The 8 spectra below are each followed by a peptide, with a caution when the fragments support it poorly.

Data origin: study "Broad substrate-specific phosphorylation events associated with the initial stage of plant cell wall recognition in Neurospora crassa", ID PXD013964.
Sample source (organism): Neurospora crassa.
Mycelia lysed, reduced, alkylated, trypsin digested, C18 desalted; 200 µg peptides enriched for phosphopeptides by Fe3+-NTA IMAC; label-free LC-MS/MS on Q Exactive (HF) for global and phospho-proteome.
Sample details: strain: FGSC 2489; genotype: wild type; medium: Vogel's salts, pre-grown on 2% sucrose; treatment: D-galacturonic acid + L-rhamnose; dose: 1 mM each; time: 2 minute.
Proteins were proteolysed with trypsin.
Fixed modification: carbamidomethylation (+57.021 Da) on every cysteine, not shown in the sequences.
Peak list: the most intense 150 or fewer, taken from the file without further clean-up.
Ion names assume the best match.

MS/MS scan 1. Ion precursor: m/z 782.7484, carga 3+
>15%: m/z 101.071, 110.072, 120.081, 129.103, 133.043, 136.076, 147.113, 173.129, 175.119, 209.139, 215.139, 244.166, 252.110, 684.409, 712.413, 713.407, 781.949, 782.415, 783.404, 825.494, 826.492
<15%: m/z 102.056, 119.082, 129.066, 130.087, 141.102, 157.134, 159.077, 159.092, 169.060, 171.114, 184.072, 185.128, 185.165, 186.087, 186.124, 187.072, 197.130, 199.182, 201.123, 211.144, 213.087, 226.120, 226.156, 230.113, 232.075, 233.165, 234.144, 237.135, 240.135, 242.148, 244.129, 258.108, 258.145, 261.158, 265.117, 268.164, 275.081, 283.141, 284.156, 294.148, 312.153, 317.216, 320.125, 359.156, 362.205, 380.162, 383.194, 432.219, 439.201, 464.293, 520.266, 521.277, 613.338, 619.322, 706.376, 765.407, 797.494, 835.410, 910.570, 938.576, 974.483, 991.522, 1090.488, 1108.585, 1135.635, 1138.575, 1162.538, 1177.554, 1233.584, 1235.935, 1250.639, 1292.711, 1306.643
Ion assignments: y1-H2O 129.103 | parent^3 782.415 | b7 712.413 | b8 825.494 | y1 147.113 | b8 13C 826.492 | Imm-Q 101.071 | Imm-C(cam) 133.043 | y10 991.522 | b6 613.338 | b9 938.576 | y1-NH3 130.087 | y2 261.158 | y8 835.410 | b14^2 706.376 | y5 520.266 | y2-NH3 244.129 | y3 362.205 | y20^2 974.483 | int LGS-H2O 240.135 | a8 797.494 | int LGS 258.145
Best match: RQLGSAVLLCAGQGVTDVSATNK at M+1
Match probability: 98%
Modifications: only the fixed ones; Explained intensity: 33%; Cleavages seen: 12 of 22; Order not fixed by the main ion series: R1-L3, G4-A6, C10-Q13, T16-V18, S19-A20

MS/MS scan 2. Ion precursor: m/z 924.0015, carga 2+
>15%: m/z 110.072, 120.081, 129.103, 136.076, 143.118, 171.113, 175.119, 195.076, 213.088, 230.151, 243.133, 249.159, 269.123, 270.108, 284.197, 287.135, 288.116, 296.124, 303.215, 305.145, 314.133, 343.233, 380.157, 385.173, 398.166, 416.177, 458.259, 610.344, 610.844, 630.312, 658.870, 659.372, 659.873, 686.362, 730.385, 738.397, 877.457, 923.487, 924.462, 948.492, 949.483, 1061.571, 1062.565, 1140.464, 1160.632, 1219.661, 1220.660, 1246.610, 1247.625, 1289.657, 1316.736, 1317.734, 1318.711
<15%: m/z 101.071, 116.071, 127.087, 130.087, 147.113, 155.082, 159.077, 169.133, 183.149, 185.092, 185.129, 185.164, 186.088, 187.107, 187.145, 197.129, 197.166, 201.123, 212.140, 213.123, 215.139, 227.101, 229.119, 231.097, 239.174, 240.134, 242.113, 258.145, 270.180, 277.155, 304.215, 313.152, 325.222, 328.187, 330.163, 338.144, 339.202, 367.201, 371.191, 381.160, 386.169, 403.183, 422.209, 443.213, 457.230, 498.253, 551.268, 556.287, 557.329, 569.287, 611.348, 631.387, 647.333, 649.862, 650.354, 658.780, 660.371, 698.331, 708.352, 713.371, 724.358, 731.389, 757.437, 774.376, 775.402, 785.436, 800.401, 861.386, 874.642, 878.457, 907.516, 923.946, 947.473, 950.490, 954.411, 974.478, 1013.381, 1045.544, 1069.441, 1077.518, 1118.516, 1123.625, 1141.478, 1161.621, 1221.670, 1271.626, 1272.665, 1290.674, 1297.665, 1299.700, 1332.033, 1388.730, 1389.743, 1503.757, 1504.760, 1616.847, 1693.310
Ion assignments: y2 303.215 | y8 948.492 | y1 175.119 | y6 730.385 | y9 1061.571 | b2 230.151 | y7 877.457 | y10 1160.632 | b4 458.259 | y11 1289.657 | Imm-F 120.081 | int VIA 284.197 | y9 13C 1062.565 | b3 343.233 | b6 686.362 | int IDVE 457.230 | b3-H2O 325.222 | y6 13C 731.389 | b5 557.329 | y12 13C 1389.743 | y12 1388.730 | y13 13C 1504.760 | b2-H2O 212.140 | y7 13C 878.457 | int IDV 328.187 | int DVEV 443.213 | y11-NH3 1272.665 | b7 785.436 | y13 1503.757 | y2 13C 304.215 | int PTN 313.152 | b2-NH3 213.123 | y14 1616.847
Best match: TKIDVEVIAFPTNDKR at M+1
Match probability: 99%
Modifications: none; Explained intensity: 25%; Cleavages seen: 11 of 15; Order not fixed by the main ion series: T1-K2, P11-D14

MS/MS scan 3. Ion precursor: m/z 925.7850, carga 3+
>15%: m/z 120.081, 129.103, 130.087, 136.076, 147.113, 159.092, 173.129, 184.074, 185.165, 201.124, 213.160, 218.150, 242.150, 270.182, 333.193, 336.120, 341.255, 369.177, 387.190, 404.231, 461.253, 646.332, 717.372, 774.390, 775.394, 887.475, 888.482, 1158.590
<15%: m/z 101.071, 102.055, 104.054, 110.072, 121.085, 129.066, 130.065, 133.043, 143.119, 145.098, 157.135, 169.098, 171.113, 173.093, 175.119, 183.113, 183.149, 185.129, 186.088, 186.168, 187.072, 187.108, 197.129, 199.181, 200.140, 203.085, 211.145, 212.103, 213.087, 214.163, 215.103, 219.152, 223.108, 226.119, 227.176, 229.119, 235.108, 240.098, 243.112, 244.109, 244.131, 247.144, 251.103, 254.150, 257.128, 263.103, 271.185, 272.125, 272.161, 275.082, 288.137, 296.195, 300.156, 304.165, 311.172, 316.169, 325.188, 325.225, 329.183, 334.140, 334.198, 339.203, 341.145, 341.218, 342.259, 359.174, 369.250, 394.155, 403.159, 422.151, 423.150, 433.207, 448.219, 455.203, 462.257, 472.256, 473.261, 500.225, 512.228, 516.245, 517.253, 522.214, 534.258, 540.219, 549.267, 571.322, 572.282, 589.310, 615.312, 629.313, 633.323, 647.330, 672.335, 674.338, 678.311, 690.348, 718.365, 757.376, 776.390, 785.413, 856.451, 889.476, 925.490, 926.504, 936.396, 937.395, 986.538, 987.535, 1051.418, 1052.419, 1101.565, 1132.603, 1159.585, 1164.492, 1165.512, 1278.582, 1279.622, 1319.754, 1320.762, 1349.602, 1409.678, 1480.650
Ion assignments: y8 774.390 | Imm-F 120.081 | int VGL 270.182 | Imm-Y 136.076 | y9 887.475 | y1-H2O 129.103 | int VL-CO 185.165 | y6 646.332 | a2 173.129 | y8 13C 775.394 | int VL 213.160 | y4 461.253 | b2 201.124 | y2 218.150 | y1 147.113 | Imm-W 159.092 | y9 13C 888.482 | y7 717.372 | b4-H2O 369.177 | y1-NH3 130.087 | y3 404.231 | int YGD 336.120 | b4 387.190 | int GLA 242.150 | y12 1158.590 | int VGL 13C 271.185 | int CGG 275.082 | int GL 171.113 | int SY-CO 223.108 | b5-H2O 516.245 | Imm-Q 101.071 | int GQ 186.088 | y6 13C 647.330 | y4 13C 462.257 | y5 589.310 | b7-H2O 672.335 | y2 13C 219.152 | y12 13C 1159.585 | Imm-C(cam) 133.043 | b3 272.161 | y10 986.538 | y10 13C 987.535 | b3-H2O 254.150 | int FV 247.144 | y11 1101.565 | b6-H2O 615.312 | int DF 263.103 | int ADF 334.140 | int GW 244.109 | int CGGF 422.151 | int GA 129.066 | b7 690.348 | b5 534.258 | int LA 185.129 | int SY 251.103 | int LAD 300.156 | b8-H2O 785.413 | int VGLA 341.218 | y2-H2O 200.140 | int SYGD 423.150 | b6 633.323 | int ADFV 433.207 | int GL-CO 143.119 | int FVG 304.165 | y6-NH3 629.313 | int GDV 272.125 | b2-H2O 183.113 | b5-H2O 13C 517.253 | int AD 187.072 | int VL-CO 13C 186.168 | int LA-CO 157.135 | Imm-F 13C 121.085 | int FS 235.108 | int DV-CO 187.108 | int VL 13C 214.163 | int DV 215.103 | b9-H2O 856.451 | y5-NH3 572.282
Best match: SLADFVGLAACGGFSYGDVLGAGQGWAK at M+1
Match probability: 99%
Modifications: only the fixed ones; Explained intensity: 68%; Cleavages seen: 18 of 27; Order not fixed by the main ion series: S1-L2, L8-Y16

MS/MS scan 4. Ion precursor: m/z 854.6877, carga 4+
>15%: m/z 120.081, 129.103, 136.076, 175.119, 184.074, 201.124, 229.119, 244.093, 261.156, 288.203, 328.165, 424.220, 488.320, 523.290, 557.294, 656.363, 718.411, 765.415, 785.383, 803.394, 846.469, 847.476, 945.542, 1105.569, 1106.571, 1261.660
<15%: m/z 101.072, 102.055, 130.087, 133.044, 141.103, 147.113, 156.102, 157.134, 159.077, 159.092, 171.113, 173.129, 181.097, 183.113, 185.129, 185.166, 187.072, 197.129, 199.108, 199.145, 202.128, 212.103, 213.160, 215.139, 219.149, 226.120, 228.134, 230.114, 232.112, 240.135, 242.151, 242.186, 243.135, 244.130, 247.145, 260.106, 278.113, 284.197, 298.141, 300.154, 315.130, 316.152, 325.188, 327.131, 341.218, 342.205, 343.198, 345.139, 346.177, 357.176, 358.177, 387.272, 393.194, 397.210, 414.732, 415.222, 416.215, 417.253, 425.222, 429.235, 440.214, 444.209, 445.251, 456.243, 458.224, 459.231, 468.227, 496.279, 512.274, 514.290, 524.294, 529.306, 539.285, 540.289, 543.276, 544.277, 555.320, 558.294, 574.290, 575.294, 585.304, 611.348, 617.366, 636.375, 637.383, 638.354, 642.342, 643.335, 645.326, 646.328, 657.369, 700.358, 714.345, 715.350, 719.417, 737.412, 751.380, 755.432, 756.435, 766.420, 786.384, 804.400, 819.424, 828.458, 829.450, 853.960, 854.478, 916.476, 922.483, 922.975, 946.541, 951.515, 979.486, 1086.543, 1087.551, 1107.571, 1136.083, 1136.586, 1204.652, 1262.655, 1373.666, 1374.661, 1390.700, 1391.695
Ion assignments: a2 201.124 | y7-H2O 846.469 | y1-H2O 129.103 | y3 424.220 | Imm-Y 136.076 | b2 229.119 | y2 261.156 | y7-H2O 13C 847.476 | y4 523.290 | y6 765.415 | Imm-F 120.081 | int PTF-H2O 328.165 | b5 574.290 | int ASA 230.114 | Imm-Q 101.072 | int PTF 346.177 | int SVE-H2O 298.141 | y5 636.375 | y1 147.113 | int DQIT 458.224 | int DQI 357.176 | int PTFVEA 645.326 | y12 1373.666 | int QIT 343.198 | int ADQ 315.130 | int SVE 316.152 | int QIT-H2O 325.188 | a2 13C 202.128 | y12 13C 1374.661 | y3 13C 425.222 | y8 951.515 | y6 13C 766.420 | y2-NH3 244.130 | y1-NH3 130.087 | y4 13C 524.294 | int ASA-H2O 212.103 | Imm-E 102.055 | b5 13C 575.294 | int VEA 300.154 | y13^2 751.380 | int DQIT 13C 459.231 | y20^2 1136.083 | int VEI 342.205 | y16^2 922.483 | int SVEI 429.235 | y20^2 13C 1136.586 | y5 13C 637.383 | int PTFVEA 13C 646.328
Best match: DIPTFVEASAIADQITQLKGDYSSVEIVYNK at M+1
Match probability: 80%
Runners-up: anything else (20%)

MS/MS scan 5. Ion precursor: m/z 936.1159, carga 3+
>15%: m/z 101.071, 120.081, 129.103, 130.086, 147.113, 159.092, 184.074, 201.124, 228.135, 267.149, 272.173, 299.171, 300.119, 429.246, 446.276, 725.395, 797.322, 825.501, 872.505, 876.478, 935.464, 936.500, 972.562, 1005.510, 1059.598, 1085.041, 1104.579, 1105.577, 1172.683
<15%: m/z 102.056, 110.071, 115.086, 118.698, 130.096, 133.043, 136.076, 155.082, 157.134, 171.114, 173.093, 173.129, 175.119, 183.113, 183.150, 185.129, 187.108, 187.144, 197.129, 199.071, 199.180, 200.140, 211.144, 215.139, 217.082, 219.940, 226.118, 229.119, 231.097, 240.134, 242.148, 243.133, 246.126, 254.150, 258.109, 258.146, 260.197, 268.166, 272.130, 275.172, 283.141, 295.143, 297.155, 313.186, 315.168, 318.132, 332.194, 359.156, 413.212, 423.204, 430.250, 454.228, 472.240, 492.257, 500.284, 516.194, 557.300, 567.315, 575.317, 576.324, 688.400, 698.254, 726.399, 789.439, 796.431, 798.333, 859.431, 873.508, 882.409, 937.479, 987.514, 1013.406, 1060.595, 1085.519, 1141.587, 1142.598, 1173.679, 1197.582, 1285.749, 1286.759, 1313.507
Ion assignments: y3-NH3 429.246 | Imm-F 120.081 | y1 147.113 | y9 1104.579 | b6 797.322 | a2 267.149 | y3 446.276 | y1-H2O 129.103 | Imm-Q 101.071 | y7 876.478 | y1-NH3 130.086 | y8 1005.510 | y9 13C 1105.577 | Imm-W 159.092 | y3-NH3 13C 430.250 | y4 575.317 | Imm-E 102.056 | b5 698.254 | Imm-C(cam) 133.043 | int ASV-H2O 240.134 | y8-H2O 987.514 | y5 688.400 | y2 260.197 | y4 13C 576.324 | int ASV 258.146 | b8 1013.406 | y4-H2O 557.300 | b2 295.143 | b3 423.204 | b11-NH3 1313.507 | y6 789.439
Best match: FFQCDVTDTESIASVVESTLEWIK at M+2
Match probability: 99%
Modifications: only the fixed ones; Explained intensity: 37%; Cleavages seen: 14 of 23; Order not fixed by the main ion series: C4-D5, T7-D8, T9-V15

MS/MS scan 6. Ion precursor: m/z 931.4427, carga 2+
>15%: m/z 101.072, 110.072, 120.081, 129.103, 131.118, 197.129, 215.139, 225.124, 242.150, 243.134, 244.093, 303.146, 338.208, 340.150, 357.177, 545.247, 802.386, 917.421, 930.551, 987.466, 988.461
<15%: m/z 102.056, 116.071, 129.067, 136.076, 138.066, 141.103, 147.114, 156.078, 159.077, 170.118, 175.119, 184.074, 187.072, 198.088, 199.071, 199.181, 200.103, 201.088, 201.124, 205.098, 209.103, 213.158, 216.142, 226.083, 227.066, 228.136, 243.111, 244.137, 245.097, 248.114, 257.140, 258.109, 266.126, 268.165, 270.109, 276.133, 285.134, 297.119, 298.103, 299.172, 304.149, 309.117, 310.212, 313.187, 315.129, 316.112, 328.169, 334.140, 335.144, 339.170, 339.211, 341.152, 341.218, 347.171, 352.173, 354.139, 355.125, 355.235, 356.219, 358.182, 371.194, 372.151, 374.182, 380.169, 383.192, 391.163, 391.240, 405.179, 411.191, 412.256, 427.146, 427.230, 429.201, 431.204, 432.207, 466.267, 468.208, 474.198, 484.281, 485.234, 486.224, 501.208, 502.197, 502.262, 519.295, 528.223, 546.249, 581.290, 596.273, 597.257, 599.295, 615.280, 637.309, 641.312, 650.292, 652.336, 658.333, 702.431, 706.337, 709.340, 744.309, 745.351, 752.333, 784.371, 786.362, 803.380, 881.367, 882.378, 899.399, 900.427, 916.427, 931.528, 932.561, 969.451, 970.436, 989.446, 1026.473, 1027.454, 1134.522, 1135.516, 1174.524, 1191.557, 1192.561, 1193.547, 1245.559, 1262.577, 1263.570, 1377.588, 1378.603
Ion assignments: a2 215.139 | y2 303.146 | b2 243.134 | int LQ 242.150 | int LQD 357.177 | Imm-H 110.072 | int QD 244.093 | Imm-F 120.081 | y5 545.247 | y8 802.386 | b2-H2O 225.124 | y10 987.466 | b3-H2O 338.208 | y10 13C 988.461 | Imm-Q 101.072 | y4 431.204 | y9 916.427 | y2-H2O 285.134 | y12 1191.557 | y6 658.333 | int IN 228.136 | y2 13C 304.149 | int QDA 315.129 | y12 13C 1192.561 | b5-H2O 581.290 | y9-NH3 899.399 | b2 13C 244.137 | int AH 209.103 | y5 13C 546.249 | b3 356.219 | int DA 187.072 | int ILQ 355.235 | int GAH 266.126 | y10-NH3 970.436 | a2 13C 216.142 | int NGAH 380.169 | b3-H2O 13C 339.211 | y13 13C 1263.570 | int AGF 276.133 | int QD 13C 245.097 | int AG 129.067 | y3 374.182 | y11 13C 1135.516 | a1 102.056 | y11 1134.522 | y13 1262.577 | y8-H2O 784.371 | y10-H2O 969.451 | y5-NH3 528.223 | y12-NH3 1174.524 | y4 13C 432.207 | y13-NH3 1245.559 | int GF 205.098 | int DA-CO 159.077 | int SI 201.124 | b6-H2O 652.336 | b4-H2O 466.267 | int ANG 243.111 | int DAGF 391.163 | int QDAG 372.151 | y6-NH3 641.312 | y10-H2O^2 485.234 | int AGFA 347.171 | b4 484.281 | int LQD 13C 358.182
Best match: EILQDAGFANGSINGAHF at M+1
Match probability: 99%
Modifications: none; Explained intensity: 68%; Cleavages seen: 14 of 17; Order not fixed by the main ion series: E1-I2, G11-S12, H17-F18

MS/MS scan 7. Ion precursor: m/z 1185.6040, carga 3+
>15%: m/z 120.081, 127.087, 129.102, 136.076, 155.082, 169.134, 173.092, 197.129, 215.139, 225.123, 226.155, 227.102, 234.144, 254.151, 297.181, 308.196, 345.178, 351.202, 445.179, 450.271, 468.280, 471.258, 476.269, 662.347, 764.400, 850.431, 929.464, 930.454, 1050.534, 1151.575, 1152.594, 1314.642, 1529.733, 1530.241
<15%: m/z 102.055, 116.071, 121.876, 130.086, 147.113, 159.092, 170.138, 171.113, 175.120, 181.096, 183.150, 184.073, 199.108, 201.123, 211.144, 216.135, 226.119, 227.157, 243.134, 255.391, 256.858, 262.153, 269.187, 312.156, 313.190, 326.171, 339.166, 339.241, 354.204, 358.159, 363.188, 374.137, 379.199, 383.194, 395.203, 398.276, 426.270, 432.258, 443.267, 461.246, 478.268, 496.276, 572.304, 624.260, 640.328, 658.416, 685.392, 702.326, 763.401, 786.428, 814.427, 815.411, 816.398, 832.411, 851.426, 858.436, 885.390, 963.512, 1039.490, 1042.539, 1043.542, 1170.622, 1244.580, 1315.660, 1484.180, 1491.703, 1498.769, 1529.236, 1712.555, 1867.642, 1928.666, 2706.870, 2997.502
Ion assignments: a2 215.139 | y7 850.431 | int GPV 254.151 | int PPLY 471.258 | y1-H2O 129.102 | y9 1050.534 | y10 1151.575 | y4 476.269 | y26^2 13C2 1530.241 | a5 468.280 | y5 662.347 | y3-H2O^2 173.092 | y3-H2O 345.178 | Imm-Y 136.076 | int GPVP 351.202 | y2 234.144 | b2-H2O 225.123 | y26^2 13C 1529.733 | int PPL 308.196 | y6 13C 764.400 | y11 1314.642 | y8 963.512 | y1-NH3 130.086 | y3 363.188 | int PPLYT 572.304 | b5 496.276 | y7-H2O 832.411 | y1 147.113 | y26^2 1529.236 | y6 763.401 | b2 243.134 | b4-H2O 379.199 | Imm-W 159.092 | b5-H2O 478.268 | int PPLYTL 685.392 | y2-H2O 216.135 | a1 102.055 | int LED 358.159
Best match: ELGPVPPLYTLEDLKESEDLYTSISTWLESK at M+2
Match probability: 90%
Modifications: none; Explained intensity: 41%; Cleavages seen: 13 of 30; Order not fixed by the main ion series: E1-L2, G3-V5, P6-L20

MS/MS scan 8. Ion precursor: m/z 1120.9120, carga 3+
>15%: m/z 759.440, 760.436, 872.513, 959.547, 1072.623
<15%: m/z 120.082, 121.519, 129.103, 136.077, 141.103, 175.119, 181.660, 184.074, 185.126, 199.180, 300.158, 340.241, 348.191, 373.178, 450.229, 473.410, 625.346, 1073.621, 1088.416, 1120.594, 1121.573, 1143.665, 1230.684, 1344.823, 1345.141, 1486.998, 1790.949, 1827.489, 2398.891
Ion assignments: y7 759.440 | y10 1072.623 | y9 959.547 | y8 872.513 | y11 1143.665 | y10 13C 1073.621 | y12 1230.684 | y4 450.229 | int TFV 348.191 | int AL 185.126 | Imm-F 120.082 | y1 175.119
Best match: ADNPACSDADLQRAATFVILSALSIPVISTSR at M+1
Match probability: 70%
Runners-up: ADN(+0.98)PACSDADLQRAATFVILSALSIPVISTSR (15%); anything else (15%)